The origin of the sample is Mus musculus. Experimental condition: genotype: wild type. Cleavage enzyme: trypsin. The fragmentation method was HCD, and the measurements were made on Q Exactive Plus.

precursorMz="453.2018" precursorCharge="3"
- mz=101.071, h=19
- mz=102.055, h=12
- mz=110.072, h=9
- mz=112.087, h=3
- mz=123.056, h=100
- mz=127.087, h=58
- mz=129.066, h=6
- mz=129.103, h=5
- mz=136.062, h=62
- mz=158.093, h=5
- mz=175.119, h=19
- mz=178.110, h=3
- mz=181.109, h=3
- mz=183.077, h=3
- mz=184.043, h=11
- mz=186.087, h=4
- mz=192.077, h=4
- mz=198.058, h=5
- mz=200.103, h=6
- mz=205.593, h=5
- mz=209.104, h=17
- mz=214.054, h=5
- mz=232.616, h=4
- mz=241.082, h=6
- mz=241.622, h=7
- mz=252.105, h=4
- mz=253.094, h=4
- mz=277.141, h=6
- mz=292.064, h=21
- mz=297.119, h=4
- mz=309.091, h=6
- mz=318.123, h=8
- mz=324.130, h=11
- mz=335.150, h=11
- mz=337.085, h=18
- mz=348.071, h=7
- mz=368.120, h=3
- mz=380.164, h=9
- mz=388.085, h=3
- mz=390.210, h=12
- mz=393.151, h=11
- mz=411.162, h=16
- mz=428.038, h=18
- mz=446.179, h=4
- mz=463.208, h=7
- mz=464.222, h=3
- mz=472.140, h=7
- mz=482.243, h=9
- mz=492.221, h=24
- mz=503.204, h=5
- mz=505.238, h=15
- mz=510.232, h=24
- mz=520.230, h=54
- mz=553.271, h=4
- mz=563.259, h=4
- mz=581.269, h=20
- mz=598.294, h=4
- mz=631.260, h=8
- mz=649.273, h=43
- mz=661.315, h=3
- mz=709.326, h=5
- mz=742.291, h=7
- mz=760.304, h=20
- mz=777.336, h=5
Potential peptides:
* AHDSVAQEGQC[Carbamidomethyl]R | 0.99
Modified residues: carbamidomethylation on C11
Precursor error: -0.4 ppm
Intensity explained: 48%
Organism: Mus musculus
Precursor neutral mass: 1356.584 Da
Specificity: one end was not made by the enzyme
Residues the ladder does not order: A1-H2
Fragment assignments:
- 520.230: y4
- 649.273: y5
- 492.221: b5-H2O
- 510.232: b5
- 581.269: b6
- 760.304: y6-NH3
- 101.071: immonium Q
- 175.119: y1
- 209.104: b2
- 411.162: b4
- 102.055: immonium E
- 393.151: b4-H2O
- 335.150: y2
- 324.130: b3
- 110.072: immonium H
- 380.164: y6-H2O++
- 631.260: y5-H2O
- 318.123: y2-NH3
- 463.208: y3
- 200.103: int AQ
- 777.336: y6
- 158.093: y1-NH3
- 503.204: y4-NH3
- 709.326: b7
- 253.094: int HD
- 252.105: y4-NH3++
- 446.179: y3-NH3
- 553.271: a6
- 186.087: int GQ
- 563.259: b6-H2O
- 112.087: immonium R-NH3
- 181.109: a2